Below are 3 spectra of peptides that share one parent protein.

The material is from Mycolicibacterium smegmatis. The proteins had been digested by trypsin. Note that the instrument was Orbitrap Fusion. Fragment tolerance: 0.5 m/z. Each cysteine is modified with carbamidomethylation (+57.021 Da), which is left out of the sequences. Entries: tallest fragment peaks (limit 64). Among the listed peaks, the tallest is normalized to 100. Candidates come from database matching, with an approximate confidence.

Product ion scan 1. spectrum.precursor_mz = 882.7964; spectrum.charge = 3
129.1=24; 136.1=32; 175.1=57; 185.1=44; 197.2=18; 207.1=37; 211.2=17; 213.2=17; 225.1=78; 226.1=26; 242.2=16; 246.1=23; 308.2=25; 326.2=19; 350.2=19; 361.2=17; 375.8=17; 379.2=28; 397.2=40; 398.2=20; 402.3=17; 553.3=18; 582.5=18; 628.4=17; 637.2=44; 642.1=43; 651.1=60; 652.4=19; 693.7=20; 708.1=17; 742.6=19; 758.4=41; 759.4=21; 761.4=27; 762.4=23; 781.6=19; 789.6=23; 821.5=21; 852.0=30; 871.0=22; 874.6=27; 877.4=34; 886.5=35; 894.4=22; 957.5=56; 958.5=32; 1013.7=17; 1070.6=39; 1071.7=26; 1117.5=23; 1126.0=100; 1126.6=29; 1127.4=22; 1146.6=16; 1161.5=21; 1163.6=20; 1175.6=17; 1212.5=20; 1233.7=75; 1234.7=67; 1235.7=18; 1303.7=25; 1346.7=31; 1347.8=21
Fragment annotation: 175.1: y1 +R, 402.3: y3 +NL, 758.4: y7, 886.5: y8 +Q, 957.5: y9 +A, 1070.6: y10 +L, 1233.7: y11 +Y, 1346.7: y12 +I, 742.6: y13++ +H, 1126.0: y21++, 1161.5: y22++ +A, 225.1: b2 +HS, 326.2: b3 +T, 397.2: b4 +A, 375.8: b8++, 821.5: b9 +A, 1163.6: b12 +LQT, 582.5: b12++, 651.1: b13++ +H, 207.1: b2-H2O, 308.2: b3-H2O, 379.2: b4-H2O, 197.2: a2, 136.1: Y immonium, 759.4: y7 M+1, 958.5: y9 M+1, 1071.7: y10 M+1, 1234.7: y11 M+1, 1347.8: y12 M+1
Ranking: {"HSTAPQGAALQTHIYLAQGGLENLR": "confident"}

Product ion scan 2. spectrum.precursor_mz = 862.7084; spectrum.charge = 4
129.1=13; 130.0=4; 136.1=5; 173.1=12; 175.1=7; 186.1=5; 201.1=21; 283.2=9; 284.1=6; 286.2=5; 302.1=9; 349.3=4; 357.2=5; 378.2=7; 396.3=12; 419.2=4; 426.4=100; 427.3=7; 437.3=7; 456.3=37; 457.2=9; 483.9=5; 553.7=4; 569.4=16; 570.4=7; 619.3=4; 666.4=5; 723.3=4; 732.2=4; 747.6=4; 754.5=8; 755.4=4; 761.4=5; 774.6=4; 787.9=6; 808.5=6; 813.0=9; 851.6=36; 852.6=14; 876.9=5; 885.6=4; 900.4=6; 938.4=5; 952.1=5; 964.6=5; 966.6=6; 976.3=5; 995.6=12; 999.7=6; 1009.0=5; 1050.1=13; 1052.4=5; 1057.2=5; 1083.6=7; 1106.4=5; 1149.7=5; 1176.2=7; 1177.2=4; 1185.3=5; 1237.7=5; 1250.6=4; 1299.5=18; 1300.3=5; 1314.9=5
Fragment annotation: 175.1: y1 +R, 456.3: y4 +PAI, 569.4: y5 +L, 349.3: y6++ +K, 754.5: y7 +G, 851.6: y8 +P, 426.4: y8++, 966.6: y9 +D, 483.9: y9++, 1237.7: y12 +SAL, 761.4: y15++ +ANV, 952.1: y18++ +DEH, 995.6: y28+++, 1050.1: y29+++ +Y, 201.1: b2 +AE, 302.1: b3 +T, 1149.7: b21++, 1299.5: b24++ +ALD, 173.1: a2, 136.1: Y immonium, 457.2: y4 M+1, 570.4: y5 M+1, 755.4: y7 M+1, 852.6: y8 M+1
Ranking: {"AETYGDIAKLEQLLDEHANVSALDPGKLPAIR": "confident"}

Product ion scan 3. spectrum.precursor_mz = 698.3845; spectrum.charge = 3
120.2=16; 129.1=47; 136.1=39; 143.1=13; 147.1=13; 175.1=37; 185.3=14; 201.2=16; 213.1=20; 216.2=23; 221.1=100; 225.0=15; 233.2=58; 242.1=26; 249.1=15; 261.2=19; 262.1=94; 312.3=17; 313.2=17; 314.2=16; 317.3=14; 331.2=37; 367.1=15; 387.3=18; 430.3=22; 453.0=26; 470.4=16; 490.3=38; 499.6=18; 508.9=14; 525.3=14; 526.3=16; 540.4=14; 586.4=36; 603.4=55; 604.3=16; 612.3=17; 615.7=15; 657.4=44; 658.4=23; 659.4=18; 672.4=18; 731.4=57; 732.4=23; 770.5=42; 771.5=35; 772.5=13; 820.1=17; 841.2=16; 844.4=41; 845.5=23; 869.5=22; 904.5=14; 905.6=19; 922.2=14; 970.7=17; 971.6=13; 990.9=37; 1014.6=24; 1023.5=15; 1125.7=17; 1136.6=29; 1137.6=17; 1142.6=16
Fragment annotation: 175.1: y1 +R, 262.1: y2 +S, 490.3: y4 +ID, 603.4: y5 +L, 731.4: y6 +Q, 844.4: y7 +L, 1014.6: y9 +GL, 1142.6: y11 +GA, 990.9: y19++, 261.2: b2 +IF, 540.4: b11++, 1136.6: b12 +G, 1125.7: y11-NH3, 387.3: b4-H2O, 770.5: b8-H2O, 233.2: a2, 120.2: F immonium, 136.1: Y immonium, 604.3: y5 M+1, 845.5: y7 M+1, 1137.6: b12 M+1
Ranking: {"IFGSKPGTYGAGLLQLIDSR": "confident"}

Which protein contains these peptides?
Cobaltochelatase, CobN subunit (cobN, A0QZ17).

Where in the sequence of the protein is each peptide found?
HSTAPQGAALQTHIYLAQGGLENLR (98-122), AETYGDIAKLEQLLDEHANVSALDPGKLPAIR (601-632), IFGSKPGTYGAGLLQLIDSR (976-995).

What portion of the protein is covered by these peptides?
They account for 77 of the protein's 1211 residues (6%).